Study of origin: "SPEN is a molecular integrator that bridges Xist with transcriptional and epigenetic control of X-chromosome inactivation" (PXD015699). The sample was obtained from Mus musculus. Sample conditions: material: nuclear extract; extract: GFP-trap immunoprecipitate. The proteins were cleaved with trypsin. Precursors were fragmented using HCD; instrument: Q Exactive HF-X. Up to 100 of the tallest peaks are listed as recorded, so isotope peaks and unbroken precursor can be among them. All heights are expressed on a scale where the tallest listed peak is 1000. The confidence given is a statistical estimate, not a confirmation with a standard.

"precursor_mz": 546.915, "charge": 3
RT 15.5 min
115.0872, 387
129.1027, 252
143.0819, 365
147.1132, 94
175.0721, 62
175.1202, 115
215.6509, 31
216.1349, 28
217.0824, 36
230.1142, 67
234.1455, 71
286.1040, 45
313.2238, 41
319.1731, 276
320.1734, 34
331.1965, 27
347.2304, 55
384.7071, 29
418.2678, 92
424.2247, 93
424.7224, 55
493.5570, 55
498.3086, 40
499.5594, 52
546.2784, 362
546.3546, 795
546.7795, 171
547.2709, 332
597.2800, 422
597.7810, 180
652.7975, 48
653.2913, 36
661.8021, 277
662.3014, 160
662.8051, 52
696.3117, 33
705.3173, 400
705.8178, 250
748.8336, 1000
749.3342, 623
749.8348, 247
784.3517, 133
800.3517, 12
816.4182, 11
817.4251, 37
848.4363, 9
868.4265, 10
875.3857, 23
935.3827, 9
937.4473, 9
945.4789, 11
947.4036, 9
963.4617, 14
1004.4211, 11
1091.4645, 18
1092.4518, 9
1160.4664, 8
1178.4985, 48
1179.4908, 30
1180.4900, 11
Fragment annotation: 175.1202 y1 +R | 319.1731 y3 +SG | 424.2247 y7++ | 597.2800 y11++ | 661.8021 y12++ +E | 705.3173 y13++ +S | 748.8336 y14++ +S | 499.5594 y14+++ | 784.3517 y15++ +A | 143.0819 b2 +AA | 230.1142 b3 +S | 652.7975 y12-H2O++ | 653.2913 y12-NH3++ | 696.3117 y13-H2O++ | 115.0872 a2 | 175.0721 int(SS) | 217.0824 int(SE) | 320.1734 y3 isotope | 424.7224 y7++ isotope | 597.7810 y11++ isotope | 662.3014 y12++ isotope | 662.8051 y12++ 2nd isotope | 705.8178 y13++ isotope | 749.3342 y14++ isotope | 749.8348 y14++ 2nd isotope
Peptide candidates:
  AASSESSGDREKDSGR | 99%
Mods: none
Formula: C61H103N23O30
Calculated monoisotopic mass: 1637.7241 Da
Bond coverage: 8 of 15
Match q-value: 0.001
Protein: Splicing factor 3B subunit 2 (Sf3b2, Q3UJB0)
Protein positions: 324-339
Taxon: Mus musculus
Precursor neutral mass: 1637.723 Da
Order taken from the database: S6-D9, R10-D13, S14-G15